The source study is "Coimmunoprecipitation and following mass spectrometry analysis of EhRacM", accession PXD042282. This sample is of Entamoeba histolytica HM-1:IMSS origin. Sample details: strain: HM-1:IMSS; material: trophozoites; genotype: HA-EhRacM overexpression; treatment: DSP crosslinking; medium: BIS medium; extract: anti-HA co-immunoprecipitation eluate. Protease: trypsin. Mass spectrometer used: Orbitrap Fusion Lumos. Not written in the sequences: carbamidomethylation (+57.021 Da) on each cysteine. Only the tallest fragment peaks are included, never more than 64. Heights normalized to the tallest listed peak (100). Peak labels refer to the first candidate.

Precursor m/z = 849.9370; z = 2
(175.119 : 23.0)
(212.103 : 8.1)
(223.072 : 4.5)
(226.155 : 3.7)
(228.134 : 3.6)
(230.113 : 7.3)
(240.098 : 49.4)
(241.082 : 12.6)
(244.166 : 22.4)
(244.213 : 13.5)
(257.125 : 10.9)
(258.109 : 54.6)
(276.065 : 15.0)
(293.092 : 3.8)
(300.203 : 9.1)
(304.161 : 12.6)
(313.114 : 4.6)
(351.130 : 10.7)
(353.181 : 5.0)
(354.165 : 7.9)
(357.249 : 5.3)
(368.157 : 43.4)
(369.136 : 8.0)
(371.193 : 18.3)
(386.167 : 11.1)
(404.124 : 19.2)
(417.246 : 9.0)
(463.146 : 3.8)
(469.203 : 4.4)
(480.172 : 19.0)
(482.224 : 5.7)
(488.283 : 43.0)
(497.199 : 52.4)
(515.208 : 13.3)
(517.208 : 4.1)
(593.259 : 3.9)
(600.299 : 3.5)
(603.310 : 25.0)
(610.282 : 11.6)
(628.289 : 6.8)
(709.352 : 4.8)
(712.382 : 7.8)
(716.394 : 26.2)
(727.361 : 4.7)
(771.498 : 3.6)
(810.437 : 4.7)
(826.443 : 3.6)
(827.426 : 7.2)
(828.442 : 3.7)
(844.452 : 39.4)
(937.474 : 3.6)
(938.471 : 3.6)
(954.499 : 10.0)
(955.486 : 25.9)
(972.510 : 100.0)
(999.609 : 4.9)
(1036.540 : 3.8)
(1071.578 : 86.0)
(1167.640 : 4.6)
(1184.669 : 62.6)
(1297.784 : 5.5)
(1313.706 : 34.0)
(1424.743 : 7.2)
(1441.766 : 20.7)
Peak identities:
972.510	y8
1071.578	y9
1184.669	y10
258.109	b2
497.199	b4-H2O
240.098	b2-H2O
368.157	b3-H2O
488.283	y4
844.452	y7
1313.706	y11
716.394	y6
955.486	y8-NH3
603.310	y5
175.119	y1
1441.766	y12
371.193	int. QEL
515.208	b4
241.082	b2-NH3
304.161	y2
610.282	b5-H2O
386.167	b3
257.125	int. QQ
954.499	y8-H2O
417.246	y3
369.136	b3-NH3
712.382	y12-H2O²⁺
230.113	a2
827.426	y7-NH3
1424.743	y12-NH3
628.289	b5
353.181	int. QEL-H2O
709.352	b6-H2O
727.361	b6
1167.640	y10-NH3
228.134	int. VQ
826.443	y7-H2O
600.299	a5
Putative IDs:
  EQQELVQQLDALER - 99%
Mods: none
Elemental formula: C71H119N21O27
Backbone bonds with an ion: 12 of 13
Protein match: Amino acid transporter, putative (EHI_185430, C4M8D5)
Position in protein: 163-176
Precursor neutral mass: 1697.859 Da
Residues the ladder does not order: E1-Q2